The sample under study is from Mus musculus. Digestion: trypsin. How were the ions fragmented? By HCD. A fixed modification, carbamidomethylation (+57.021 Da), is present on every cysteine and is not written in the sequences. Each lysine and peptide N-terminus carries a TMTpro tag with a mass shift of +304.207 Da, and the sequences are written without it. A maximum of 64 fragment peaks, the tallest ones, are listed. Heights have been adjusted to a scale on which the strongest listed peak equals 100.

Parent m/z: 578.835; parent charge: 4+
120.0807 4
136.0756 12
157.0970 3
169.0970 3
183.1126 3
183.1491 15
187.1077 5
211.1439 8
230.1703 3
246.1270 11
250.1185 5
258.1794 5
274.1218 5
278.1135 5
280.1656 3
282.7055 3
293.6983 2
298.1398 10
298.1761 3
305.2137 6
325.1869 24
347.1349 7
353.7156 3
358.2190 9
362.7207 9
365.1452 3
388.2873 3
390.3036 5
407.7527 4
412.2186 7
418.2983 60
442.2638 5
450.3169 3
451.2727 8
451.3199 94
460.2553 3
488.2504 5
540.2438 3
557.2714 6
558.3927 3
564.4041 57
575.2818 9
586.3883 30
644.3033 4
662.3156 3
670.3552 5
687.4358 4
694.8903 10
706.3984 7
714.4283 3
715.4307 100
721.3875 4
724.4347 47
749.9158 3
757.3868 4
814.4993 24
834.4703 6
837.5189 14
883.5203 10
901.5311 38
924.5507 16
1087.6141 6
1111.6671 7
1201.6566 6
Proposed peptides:
#1 LPAEVSPINYSLCLK (99%)
Mods: only the fixed ones
Molecular formula: C93[13C]14H176N20[15N]4O29S
Monoisotopic mass: 2311.3107 Da
Matched intensity: 87%
Backbone bonds with an ion: 12 of 14
From protein: Puromycin-sensitive aminopeptidase (Npepps, Q11011)
Location: 55-69
Species: Mus musculus
Measured neutral mass: 2311.311 Da
Order not shown by the fragments: P2-A3, P7-I8
Fragment annotation:
120.0807 4 n/a
136.0756 12 imm. Y
157.0970 3 n/a
169.0970 3 int PA
183.1126 3 n/a
183.1491 15 int PI-28
187.1077 5 int VS
211.1439 8 int PI
230.1703 3 n/a
246.1270 11 int LC-28
250.1185 5 int NY-28
258.1794 5 n/a
274.1218 5 int LC
278.1135 5 int NY
280.1656 3 int SPI-18
282.7055 3 y2^2
293.6983 2 n/a
298.1398 10 int PAE
298.1761 3 int SPI
305.2137 6 whole tag
325.1869 24 int PIN
347.1349 7 int NYS-18
353.7156 3 n/a
358.2190 9 n/a
362.7207 9 y3^2
365.1452 3 int NYS
388.2873 3 n/a
390.3036 5 a1
407.7527 4 n/a
412.2186 7 int SPIN
418.2983 60 b1
442.2638 5 n/a
450.3169 3 n/a
451.2727 8 n/a
451.3199 94 y1
460.2553 3 n/a
488.2504 5 int PINY
540.2438 3 n/a
557.2714 6 n/a
558.3927 3 a3
564.4041 57 y2
575.2818 9 int PINYS
586.3883 30 b3
644.3033 4 n/a
662.3156 3 n/a
670.3552 5 n/a
687.4358 4 a4
694.8903 10 n/a
706.3984 7 y9^2
714.4283 3 n/a
715.4307 100 b4
721.3875 4 n/a
724.4347 47 y3
749.9158 3 y10^2
757.3868 4 n/a
814.4993 24 b5
834.4703 6 n/a
837.5189 14 y4
883.5203 10 b6-18
901.5311 38 b6
924.5507 16 y5
1087.6141 6 y6
1111.6671 7 b8
1201.6566 6 y7